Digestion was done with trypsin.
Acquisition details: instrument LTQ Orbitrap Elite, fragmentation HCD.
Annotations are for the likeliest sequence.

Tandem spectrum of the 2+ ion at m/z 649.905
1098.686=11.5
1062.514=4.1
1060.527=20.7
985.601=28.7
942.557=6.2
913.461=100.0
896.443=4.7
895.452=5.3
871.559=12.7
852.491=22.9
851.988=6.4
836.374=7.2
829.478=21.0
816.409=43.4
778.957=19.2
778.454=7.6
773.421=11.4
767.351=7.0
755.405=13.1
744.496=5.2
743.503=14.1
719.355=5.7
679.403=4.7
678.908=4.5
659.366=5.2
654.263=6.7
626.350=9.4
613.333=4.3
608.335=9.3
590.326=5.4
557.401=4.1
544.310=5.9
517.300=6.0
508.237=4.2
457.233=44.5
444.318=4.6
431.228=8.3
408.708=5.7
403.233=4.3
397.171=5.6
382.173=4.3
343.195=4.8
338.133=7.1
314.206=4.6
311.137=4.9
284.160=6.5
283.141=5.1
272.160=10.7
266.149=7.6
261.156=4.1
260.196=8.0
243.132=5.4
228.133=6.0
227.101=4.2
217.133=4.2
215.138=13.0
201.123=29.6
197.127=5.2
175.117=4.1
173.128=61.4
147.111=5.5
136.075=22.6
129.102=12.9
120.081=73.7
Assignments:
y1	147.111
y2	260.196
y4	444.318
y5	557.401
y7	743.503
y8	871.559
y9	985.601
y10	1098.686
b2	201.123
b3	314.206
y1-H2O	129.102
a2	173.128
ID: SLINQSVIAILK, high
Modifications: none
Elemental formula: C59H107N15O17
Intensity explained: 24%
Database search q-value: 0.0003
Neutral mass: 1297.795 Da